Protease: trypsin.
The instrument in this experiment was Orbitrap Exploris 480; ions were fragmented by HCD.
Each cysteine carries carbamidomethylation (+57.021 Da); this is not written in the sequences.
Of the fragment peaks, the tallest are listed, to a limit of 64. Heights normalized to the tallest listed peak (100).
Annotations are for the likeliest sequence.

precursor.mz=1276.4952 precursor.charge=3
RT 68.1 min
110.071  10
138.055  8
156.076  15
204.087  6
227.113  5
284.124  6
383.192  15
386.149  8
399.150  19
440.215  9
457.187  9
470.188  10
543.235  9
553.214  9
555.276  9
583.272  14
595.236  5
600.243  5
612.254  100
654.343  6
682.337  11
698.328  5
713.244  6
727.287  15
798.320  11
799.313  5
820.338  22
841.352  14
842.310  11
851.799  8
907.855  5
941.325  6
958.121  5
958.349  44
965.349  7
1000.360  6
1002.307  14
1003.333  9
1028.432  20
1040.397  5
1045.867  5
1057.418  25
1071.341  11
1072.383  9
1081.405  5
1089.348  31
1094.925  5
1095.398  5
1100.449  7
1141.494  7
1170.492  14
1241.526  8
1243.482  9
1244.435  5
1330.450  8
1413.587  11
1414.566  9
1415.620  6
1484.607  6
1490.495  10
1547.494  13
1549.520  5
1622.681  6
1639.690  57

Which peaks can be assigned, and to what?
156.076 = y1, 227.113 = y2, 612.254 = y5, 727.287 = y6, 798.320 = y7, 958.349 = y8, 1057.418 = y9, 1170.492 = y10, 1241.526 = y11, 1413.587 = y13, 1639.690 = y15, 820.338 = y15^2+, 553.214 = b5, 713.244 = b6, 1002.307 = b8, 1089.348 = b9, 1330.450 = b12, 1490.495 = b13, 1547.494 = b14, 965.349 = b18^2+, 595.236 = y5-NH3, 941.325 = y8-NH3, 1040.397 = y9-NH3, 1622.681 = y15-NH3, 1484.607 = y28-H2O^2+, 1071.341 = b9-H2O, 284.124 = internal-PEG, 383.192 = internal-PGLD, 386.149 = internal-PCQ, 399.150 = internal-PEGD, 457.187 = internal-PCQA, 470.188 = internal-PEGDA, 583.272 = internal-PEGDAL, 110.071 = H immonium

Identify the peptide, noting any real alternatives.
GDGWHCECSPGSCGPGLDCVPEGDALVCADPCQAH (prob. 99%)

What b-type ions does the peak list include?
b5, b6, b8, b9, b12, b13, b14 and b18.